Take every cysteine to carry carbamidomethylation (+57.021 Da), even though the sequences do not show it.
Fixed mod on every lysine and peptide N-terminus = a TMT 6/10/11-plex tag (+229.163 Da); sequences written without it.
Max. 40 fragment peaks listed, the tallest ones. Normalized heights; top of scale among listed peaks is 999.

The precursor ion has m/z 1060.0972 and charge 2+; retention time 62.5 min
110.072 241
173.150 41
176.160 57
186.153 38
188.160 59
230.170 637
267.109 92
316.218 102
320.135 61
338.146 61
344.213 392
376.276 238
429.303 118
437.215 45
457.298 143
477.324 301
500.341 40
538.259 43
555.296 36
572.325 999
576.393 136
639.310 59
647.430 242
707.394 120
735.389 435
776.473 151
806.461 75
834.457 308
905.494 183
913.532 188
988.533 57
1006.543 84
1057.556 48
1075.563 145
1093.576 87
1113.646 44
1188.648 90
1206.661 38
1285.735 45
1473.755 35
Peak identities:
Imm-H: 110.07
tag ion: 230.17
int. HE: 267.11
a(1): 316.22
int. HEA-18: 320.14
int. HEA: 338.15
b(1): 344.21
y(1): 376.28
a(2): 429.30
int. HEAV: 437.22
b(2): 457.30
y(2): 477.32
b(3)-17: 555.30
b(3): 572.33
y(3): 576.39
y(4): 647.43
a(4): 707.39
b(4): 735.39
y(5): 776.47
a(5): 806.46
b(5): 834.46
b(6): 905.49
y(6): 913.53
b(7)-18: 988.53
b(7): 1006.54
b(8)-18: 1075.56
b(8): 1093.58
y(8): 1113.65
b(9)-18: 1188.65
b(9): 1206.66
y(10): 1285.74
Top candidate: NLDYVATSIHEAVTK [very strong]
Modified residues: only the fixed ones | Formula: C89[13C]8H157N21[15N]2O29 | Calculated monoisotopic mass: 2118.1727 Da | Error: +3.4 ppm | Explained intensity: 93% | Backbone bonds with an ion: 14 of 14 | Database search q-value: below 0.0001 | Precursor neutral mass: 2118.180 Da

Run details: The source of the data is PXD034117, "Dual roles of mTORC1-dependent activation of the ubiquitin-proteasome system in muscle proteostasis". Sample organism: Mus musculus. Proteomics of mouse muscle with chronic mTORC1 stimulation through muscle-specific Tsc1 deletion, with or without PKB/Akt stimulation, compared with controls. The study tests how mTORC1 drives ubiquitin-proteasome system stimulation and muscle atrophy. Experimental condition: material: skeletal muscle. The proteins had been digested by trypsin. MS/MS acquired on Q Exactive HF.